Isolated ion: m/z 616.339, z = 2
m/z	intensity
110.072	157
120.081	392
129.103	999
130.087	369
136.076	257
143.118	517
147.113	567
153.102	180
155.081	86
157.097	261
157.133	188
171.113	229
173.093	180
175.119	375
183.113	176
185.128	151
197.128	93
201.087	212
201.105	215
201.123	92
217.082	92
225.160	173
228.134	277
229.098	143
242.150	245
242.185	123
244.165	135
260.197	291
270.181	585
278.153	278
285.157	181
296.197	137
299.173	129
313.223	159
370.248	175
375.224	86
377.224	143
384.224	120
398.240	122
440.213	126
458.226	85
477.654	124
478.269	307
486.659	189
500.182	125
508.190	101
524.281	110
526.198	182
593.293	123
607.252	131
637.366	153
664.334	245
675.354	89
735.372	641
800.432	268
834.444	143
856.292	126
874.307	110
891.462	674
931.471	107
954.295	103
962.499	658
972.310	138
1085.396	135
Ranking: {"VGIAGVAADTVMK": 0.99}
Modifications: none
Calculated mass: 1230.6642 Da
Explained intensity: 59%
Bonds covered: 11 of 12
Measured neutral mass: 1230.663 Da
Order taken from the database: V1-G2
Assigned peaks: 129.103 is a2+; 130.087 is y1-NH3+; 143.118 is int GI-CO; 147.113 is y1+; 157.097 is b2+; 157.133 is int IA-CO; 171.113 is int GI; 183.113 is int TV-H2O; 185.128 is int IA; 201.123 is int TV; 217.082 is int DT; 228.134 is int AGV; 242.150 is int GIA; 242.185 is a3+; 270.181 is b3+; 278.153 is y2+; 299.173 is int GIAG; 370.248 is a5+; 377.224 is y3+; 398.240 is b5+; 478.269 is y4+; 593.293 is y5+; 664.334 is y6+; 735.372 is y7+; 834.444 is y8+; 891.462 is y9+; 962.499 is y10+

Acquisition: The enzyme used for digestion was trypsin. The experiment used Q Exactive as its mass spectrometer.